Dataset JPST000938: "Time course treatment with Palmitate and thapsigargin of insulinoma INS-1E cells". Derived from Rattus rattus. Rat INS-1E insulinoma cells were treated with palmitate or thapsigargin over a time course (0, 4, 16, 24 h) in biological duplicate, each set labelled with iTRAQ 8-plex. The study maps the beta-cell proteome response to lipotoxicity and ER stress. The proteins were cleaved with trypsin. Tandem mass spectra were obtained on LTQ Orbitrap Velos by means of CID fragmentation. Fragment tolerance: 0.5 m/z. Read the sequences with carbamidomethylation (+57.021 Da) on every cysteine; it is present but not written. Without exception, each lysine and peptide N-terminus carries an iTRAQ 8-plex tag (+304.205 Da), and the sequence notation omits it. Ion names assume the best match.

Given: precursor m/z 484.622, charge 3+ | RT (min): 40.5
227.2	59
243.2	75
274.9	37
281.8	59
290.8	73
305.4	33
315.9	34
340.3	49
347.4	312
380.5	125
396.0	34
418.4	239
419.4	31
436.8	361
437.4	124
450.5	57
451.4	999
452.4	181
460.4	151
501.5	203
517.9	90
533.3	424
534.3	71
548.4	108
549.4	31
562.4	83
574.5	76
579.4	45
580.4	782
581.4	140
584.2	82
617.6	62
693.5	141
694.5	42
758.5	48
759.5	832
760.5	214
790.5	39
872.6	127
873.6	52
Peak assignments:
y2^2: 290.8
y3^2: 347.4
b4^2: 380.5
b1: 418.4
b1+i: 419.4
b5^2: 436.8
y1: 451.4
y1+i: 452.4
y5^2: 460.4
b6^2: 501.5
y6^2: 517.9
b2: 533.3
b2+i: 534.3
y2-H2O: 562.4
y2: 580.4
y2+i: 581.4
y3: 693.5
y3+i: 694.5
b4: 759.5
b4+i: 760.5
b5: 872.6
b5+i: 873.6
Potential peptides:
#1 LDPELEK, probability 80%
#2 IDPELEK, probability 20%
The sequence fits with Ile and with Leu.
Neutral mass: 1450.844 Da